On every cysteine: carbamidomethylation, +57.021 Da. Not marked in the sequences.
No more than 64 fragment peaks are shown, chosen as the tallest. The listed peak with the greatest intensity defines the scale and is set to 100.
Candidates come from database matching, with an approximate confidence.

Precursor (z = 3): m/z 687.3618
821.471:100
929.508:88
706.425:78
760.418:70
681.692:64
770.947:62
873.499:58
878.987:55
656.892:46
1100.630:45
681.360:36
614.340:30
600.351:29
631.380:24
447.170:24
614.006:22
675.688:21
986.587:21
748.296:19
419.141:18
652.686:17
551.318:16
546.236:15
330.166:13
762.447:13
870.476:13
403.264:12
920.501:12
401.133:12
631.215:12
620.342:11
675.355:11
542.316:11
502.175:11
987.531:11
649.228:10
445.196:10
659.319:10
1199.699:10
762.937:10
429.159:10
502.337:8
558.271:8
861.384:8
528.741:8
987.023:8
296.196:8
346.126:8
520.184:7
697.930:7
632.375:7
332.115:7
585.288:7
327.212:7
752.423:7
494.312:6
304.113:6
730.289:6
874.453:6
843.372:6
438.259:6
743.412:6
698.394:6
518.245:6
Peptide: SDTDTEVLVNLIEEVQKK
Est. probability: 99%
Elemental formula: C88H150N22O34 | Calculated mass: 2059.0685 Da | Precursor error: -2.4 ppm | Explained intensity: 77% | Backbone bonds with an ion: 15 of 17 | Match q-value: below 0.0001 | Precursor neutral mass: 2059.064 Da
Fragment annotation:
m/z 304.11: b3
m/z 330.17: int(TEV)
m/z 346.13: int(DTE)
m/z 401.13: b4-H2O
m/z 403.26: y3
m/z 419.14: b4
m/z 447.17: int(TDTE)
m/z 502.18: b5-H2O
m/z 502.34: y4
m/z 520.18: b5
m/z 600.35: y10 2+
m/z 631.22: b6-H2O
m/z 631.38: y5
m/z 649.23: b6
m/z 656.89: y11 2+
m/z 681.36: precursor-H2O 3+
m/z 681.69: precursor-NH3 3+
m/z 706.43: y12 2+
m/z 730.29: b7-H2O
m/z 748.30: b7
m/z 760.42: y6
m/z 770.95: y13 2+
m/z 821.47: y14 2+
m/z 843.37: b8-H2O
m/z 861.38: b8
m/z 870.48: y15-NH3 2+
m/z 873.50: y7
m/z 878.99: y15 2+
m/z 920.50: y16-H2O 2+
m/z 929.51: y16 2+
m/z 986.59: y8
m/z 987.02: y17 2+
m/z 987.53: y17 2+ isotope
m/z 1100.63: y9
m/z 1199.70: y10

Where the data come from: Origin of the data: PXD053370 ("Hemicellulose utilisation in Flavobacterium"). In terms of species, the sample is from Flavobacterium sp. F52. The sample: strain: DSM2064 (UW101); material: whole cells; medium: minimal A medium with xyloglucan. Protease used: trypsin. Instrument used: Orbitrap Fusion.